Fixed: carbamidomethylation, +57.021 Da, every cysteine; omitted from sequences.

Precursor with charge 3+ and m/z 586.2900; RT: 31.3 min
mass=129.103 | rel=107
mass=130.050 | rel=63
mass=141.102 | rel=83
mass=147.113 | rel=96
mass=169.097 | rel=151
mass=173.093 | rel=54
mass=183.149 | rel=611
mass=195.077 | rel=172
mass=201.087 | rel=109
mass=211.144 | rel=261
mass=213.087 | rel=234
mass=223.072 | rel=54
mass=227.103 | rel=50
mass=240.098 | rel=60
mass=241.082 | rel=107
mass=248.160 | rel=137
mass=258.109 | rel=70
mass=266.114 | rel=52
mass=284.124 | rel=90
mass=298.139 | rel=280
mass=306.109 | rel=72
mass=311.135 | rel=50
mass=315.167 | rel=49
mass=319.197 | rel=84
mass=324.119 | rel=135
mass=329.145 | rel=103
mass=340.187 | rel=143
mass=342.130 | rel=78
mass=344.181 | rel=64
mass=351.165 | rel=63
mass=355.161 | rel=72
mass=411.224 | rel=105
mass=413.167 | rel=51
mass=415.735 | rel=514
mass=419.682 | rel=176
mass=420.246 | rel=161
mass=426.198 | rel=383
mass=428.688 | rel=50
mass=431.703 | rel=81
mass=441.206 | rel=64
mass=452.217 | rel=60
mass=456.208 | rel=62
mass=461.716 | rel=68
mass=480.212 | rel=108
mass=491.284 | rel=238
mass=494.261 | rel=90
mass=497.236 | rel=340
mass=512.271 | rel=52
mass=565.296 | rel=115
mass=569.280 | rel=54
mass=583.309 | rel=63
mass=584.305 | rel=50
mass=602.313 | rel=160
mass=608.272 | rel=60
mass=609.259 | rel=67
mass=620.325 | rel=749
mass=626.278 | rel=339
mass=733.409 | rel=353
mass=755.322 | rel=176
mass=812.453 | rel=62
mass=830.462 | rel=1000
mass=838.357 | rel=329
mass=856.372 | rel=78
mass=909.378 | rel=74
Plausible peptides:
1. PAEQAEETAPIEATATK | confident
Modifications: none; Precursor error: -2.6 ppm; Bond coverage: 15 of 16; Neutral mass: 1755.848 Da
Peak labels: 147.11 (y1); 248.16 (y2); 319.20 (y3); 420.25 (y4); 491.28 (y5); 620.33 (y6); 733.41 (y7); 830.46 (y8); 415.74 (y8 2+); 169.10 (b2); 298.14 (b3); 426.20 (b4); 497.24 (b5); 626.28 (b6); 755.32 (b7); 856.37 (b8); 129.10 (y1-H2O); 602.31 (y6-H2O); 812.45 (y8-H2O); 480.21 (b5-NH3); 608.27 (b6-H2O); 838.36 (b8-H2O); 141.10 (a2); 173.09 (int. TA); 183.15 (int. PI-CO); 201.09 (int. AE); 211.14 (int. PI); 240.10 (int. EQ-H2O); 258.11 (int. EQ); 311.14 (int. AEQ-H2O); 329.15 (int. AEQ); 340.19 (int. PIE); 411.22 (int. APIE); 512.27 (int. PIEAT); 583.31 (int. PIEATA)

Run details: The biological source of the sample is Homo sapiens. Digestion of the proteins employed trypsin. The data were collected using HCD fragmentation.